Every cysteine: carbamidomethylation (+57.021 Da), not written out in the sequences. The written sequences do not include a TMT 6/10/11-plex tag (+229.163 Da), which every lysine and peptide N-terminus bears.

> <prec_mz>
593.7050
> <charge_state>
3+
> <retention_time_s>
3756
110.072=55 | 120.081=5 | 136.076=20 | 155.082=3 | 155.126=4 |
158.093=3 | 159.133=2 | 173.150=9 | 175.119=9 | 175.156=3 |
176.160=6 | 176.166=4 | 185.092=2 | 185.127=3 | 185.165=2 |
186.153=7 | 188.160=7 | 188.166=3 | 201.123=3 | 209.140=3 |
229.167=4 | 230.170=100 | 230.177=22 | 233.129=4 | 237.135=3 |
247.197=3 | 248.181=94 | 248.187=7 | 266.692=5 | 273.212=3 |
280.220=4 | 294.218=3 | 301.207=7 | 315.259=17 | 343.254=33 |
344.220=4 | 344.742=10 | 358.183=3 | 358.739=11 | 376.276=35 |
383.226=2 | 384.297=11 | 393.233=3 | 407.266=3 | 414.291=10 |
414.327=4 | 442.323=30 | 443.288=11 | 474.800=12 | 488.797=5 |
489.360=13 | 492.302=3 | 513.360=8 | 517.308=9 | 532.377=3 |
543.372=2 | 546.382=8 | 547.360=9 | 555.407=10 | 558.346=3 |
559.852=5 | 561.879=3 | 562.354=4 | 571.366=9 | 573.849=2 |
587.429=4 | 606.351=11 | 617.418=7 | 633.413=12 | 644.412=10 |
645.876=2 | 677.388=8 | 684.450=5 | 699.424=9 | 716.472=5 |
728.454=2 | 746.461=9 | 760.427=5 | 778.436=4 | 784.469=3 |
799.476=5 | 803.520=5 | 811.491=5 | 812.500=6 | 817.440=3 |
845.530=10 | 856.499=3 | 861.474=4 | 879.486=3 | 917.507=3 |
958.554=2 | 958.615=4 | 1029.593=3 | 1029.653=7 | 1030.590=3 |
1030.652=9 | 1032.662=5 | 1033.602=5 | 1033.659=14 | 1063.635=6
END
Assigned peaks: y1 (376.276), y2 (489.360), y3 (546.382), y4 (633.413), y6 (803.520), y8 (1063.635), b1 (587.429), b1^2+ (294.218), b2 (716.472), b2^2+ (358.739), b3^2+ (407.266), b4^2+ (488.797), b5 (1033.602), b5^2+ (517.308), b6^2+ (573.849), b8^2+ (645.876), imm(Y) (136.076), tag ion (230.170)
Peptide candidates: {"KEPYGLSGLK": "99%"}
Mods: only the fixed ones | Elemental formula: C74[13C]12H142N15[15N]3O21 | Precursor error: +1.2 ppm | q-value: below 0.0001 | Protein's organism: Homo sapiens

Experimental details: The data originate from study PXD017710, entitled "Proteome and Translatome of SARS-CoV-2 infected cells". Sample species: Homo sapiens. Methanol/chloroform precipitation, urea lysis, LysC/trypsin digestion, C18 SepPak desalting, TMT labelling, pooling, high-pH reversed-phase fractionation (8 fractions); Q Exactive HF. The sample: run type: fraction series; material: cells; fraction: 6. Proteolysis: trypsin. Instrument = Q Exactive HF; fragmentation = HCD.